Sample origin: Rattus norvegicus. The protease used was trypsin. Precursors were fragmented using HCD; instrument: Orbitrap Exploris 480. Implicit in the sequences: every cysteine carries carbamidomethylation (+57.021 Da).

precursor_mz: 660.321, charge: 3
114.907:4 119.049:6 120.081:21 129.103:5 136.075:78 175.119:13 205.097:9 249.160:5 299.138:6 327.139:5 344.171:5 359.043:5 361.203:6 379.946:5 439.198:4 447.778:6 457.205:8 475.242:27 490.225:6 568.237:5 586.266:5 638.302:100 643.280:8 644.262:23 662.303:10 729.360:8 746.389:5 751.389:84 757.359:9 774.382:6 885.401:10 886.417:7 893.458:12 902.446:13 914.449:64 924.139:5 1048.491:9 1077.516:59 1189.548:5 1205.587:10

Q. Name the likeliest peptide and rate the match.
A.
1. FGIGDGNLQYYLYNWR (confidence 0.99)

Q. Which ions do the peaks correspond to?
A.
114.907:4[?] 119.049:6[?] 120.081:21[F immonium] 129.103:5[?] 136.075:78[Y immonium] 175.119:13[y1] 205.097:9[b2] 249.160:5[?] 299.138:6[?] 327.139:5[?] 344.171:5[y2-17] 359.043:5[?] 361.203:6[y2] 379.946:5[?] 439.198:4[?] 447.778:6[?] 457.205:8[?] 475.242:27[y3] 490.225:6[b5] 568.237:5[?] 586.266:5[?] 638.302:100[y4] 643.280:8[b7-18] 644.262:23[b7-17] 662.303:10[?] 729.360:8[?] 746.389:5[a8] 751.389:84[y5] 757.359:9[b8-17] 774.382:6[b8] 885.401:10[b9-17] 886.417:7[?] 893.458:12[?] 902.446:13[b9] 914.449:64[y6] 924.139:5[?] 1048.491:9[b10-17] 1077.516:59[y7] 1189.548:5[?] 1205.587:10[y8]